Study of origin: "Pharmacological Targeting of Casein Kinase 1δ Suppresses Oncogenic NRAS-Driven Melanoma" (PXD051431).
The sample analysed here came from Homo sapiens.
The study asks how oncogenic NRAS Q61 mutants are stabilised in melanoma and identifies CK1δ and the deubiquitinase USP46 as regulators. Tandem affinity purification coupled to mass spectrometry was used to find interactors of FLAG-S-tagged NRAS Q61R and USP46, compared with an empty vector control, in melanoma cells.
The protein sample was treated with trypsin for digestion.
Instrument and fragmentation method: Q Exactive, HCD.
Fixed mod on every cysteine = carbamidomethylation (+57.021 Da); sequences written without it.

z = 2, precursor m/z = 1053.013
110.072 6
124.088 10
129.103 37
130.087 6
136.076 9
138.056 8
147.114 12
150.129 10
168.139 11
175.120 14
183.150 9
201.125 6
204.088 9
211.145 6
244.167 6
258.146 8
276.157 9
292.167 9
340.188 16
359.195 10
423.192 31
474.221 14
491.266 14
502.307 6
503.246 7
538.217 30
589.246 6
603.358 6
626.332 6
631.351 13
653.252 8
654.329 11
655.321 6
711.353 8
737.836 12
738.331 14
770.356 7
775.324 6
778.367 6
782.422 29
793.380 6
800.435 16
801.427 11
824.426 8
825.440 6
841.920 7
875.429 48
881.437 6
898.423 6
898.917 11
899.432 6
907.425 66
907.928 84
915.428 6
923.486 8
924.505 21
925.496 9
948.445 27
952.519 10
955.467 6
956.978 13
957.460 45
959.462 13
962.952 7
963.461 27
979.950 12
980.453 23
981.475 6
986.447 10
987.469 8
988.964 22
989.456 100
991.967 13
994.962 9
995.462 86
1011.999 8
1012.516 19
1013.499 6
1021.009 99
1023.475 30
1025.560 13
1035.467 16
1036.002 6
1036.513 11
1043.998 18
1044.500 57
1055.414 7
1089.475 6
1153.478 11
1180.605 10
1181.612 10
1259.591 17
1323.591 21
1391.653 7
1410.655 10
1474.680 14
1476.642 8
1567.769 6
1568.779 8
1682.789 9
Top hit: KYPIEHGIITNWDDM(+15.99)EK
How sure: very strong, 99%
Not ruled out: none
PTMs: oxidation on M15 | Elemental formula: C94H141N23O30S | Calculated mass: 2103.9935 Da | Explained intensity: 45% | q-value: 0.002 | Precursor neutral mass: 2104.011 Da | Cleavage: one end was not made by the enzyme | Order not fixed by the main ion series: P3-I4, H6-G7, I8-W12
Annotated peaks: y1 (147.114), y2 (276.157), y3 (423.192), y4 (538.217), y5 (653.252), y12 (1474.680), y12++ (737.836), y15++ (907.425), y16++ (988.964), b2 (292.167), b4 (502.307), b5 (631.351), b7 (825.440), b13 (1567.769), b14 (1682.789), b14++ (841.920), b15++ (915.428), b16++ (979.950), y1-H2O (129.103), y1-NH3 (130.087), y2-H2O (258.146), y3-CH4SO (359.195), y4-CH4SO (474.221), y5-CH4SO (589.246), y15-CH4SO++ (875.429), y15-H2O++ (898.423), y15-NH3++ (898.917), y16-NH3++ (980.453), precursor-CH4SO++ (1021.009), precursor-H2O++ (1043.998), precursor-NH3++ (1044.500), PIE internal (340.188), H immonium (110.072), Y immonium (136.076), y15++ 13C (907.928), b13 13C (1568.779)